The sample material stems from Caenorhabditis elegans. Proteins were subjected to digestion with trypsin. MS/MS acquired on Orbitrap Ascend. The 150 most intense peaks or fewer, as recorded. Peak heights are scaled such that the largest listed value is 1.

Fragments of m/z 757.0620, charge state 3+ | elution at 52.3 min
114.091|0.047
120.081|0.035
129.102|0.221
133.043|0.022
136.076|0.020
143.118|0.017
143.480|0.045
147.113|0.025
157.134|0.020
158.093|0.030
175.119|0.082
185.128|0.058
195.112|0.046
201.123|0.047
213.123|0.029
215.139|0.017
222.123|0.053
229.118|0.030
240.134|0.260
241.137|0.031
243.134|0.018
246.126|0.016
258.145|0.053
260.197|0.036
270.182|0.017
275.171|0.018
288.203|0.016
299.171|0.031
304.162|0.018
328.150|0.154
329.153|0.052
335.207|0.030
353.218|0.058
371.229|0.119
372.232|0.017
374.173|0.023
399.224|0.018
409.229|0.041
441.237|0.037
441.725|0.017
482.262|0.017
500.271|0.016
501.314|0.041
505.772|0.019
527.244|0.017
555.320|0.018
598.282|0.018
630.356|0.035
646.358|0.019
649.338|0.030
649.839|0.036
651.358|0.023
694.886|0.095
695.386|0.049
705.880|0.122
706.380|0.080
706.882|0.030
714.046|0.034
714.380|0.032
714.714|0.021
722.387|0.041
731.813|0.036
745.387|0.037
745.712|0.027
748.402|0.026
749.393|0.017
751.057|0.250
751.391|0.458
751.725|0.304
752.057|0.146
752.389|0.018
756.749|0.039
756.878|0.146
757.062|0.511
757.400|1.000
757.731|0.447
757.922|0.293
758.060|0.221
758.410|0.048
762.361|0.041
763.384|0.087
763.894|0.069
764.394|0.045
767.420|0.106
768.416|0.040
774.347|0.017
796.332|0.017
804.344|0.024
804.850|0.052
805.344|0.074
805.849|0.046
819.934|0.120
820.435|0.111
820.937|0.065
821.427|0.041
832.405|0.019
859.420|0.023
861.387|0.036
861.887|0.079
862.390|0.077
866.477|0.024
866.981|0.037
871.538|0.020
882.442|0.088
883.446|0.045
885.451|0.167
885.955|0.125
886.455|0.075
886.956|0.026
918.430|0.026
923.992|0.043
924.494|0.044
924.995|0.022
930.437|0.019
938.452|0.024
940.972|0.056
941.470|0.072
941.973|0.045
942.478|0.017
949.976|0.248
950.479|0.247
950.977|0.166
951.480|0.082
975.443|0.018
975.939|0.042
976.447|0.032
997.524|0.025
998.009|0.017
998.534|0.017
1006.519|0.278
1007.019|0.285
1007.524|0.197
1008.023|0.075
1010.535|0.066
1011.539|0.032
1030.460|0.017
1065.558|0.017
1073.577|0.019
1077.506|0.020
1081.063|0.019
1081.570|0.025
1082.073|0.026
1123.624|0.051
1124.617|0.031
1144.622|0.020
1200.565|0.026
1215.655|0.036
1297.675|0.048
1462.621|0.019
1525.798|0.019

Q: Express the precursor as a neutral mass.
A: 2268.164 Da, calculated as (m/z − 1.00728) × 3.

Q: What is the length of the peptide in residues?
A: 18 residues long.

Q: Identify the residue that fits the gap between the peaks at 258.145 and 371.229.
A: The residue mass of leucine or isoleucine (L/I) is 113.084, which matches the gap of 113.084.

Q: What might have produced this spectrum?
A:
#1 EKIEMLDLC[Propionamide]LKDHEVNIR (prob. 0.90)

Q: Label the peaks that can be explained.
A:
- y1-NH3+, 158.093
- y1+, 175.119
- internal LD-CO, 201.123
- internal IE-CO, 215.139
- internal LD, 229.118
- b2-H2O+, 240.134
- b2-H2O+ M+1, 241.137
- internal IE, 243.134
- b2+, 258.145
- y2+, 288.203
- b3-H2O+, 353.218
- b3+, 371.229
- b3+ M+1, 372.232
- internal IEM, 374.173
- y7++, 441.725
- b4-H2O+, 482.262
- b4+, 500.271
- y4+, 501.314
- y8++, 505.772
- y5+, 630.356
- y10++, 649.338
- y10++ M+1, 649.839
- y11++, 705.880
- y11++ M+1, 706.380
- y11++ M+2, 706.882
- y17+++, 714.046
- y17+++ M+1, 714.380
- y17+++ M+2, 714.714
- parent-H2O+++, 751.057
- parent-NH3+++, 751.391
- parent-NH3+++ M+1, 751.725
- parent-NH3+++ M+2, 752.057
- parent-NH3+++ M+3, 752.389
- parent+++, 757.062
- parent+++ M+1, 757.400
- parent+++ M+2, 757.731
- parent+++ M+3, 758.060
- y6+, 767.420
- y13++, 819.934
- y13++ M+1, 820.435
- y13++ M+2, 820.937
- b7+, 859.420
- y7+, 882.442
- y7+ M+1, 883.446
- y14++, 885.451
- y14++ M+1, 885.955
- y14++ M+2, 886.455
- y14++ M+3, 886.956
- y15-H2O++, 940.972
- y15-NH3++, 941.470
- y15-NH3++ M+1, 941.973
- y15-NH3++ M+2, 942.478
- y15++, 949.976
- y15++ M+1, 950.479
- y15++ M+2, 950.977
- y15++ M+3, 951.480
- y16-NH3++, 998.009
- y16++, 1006.519
- y16++ M+1, 1007.019
- y16++ M+2, 1007.524
- y16++ M+3, 1008.023
- y8+, 1010.535
- y8+ M+1, 1011.539
- y9+, 1123.624
- y10+, 1297.675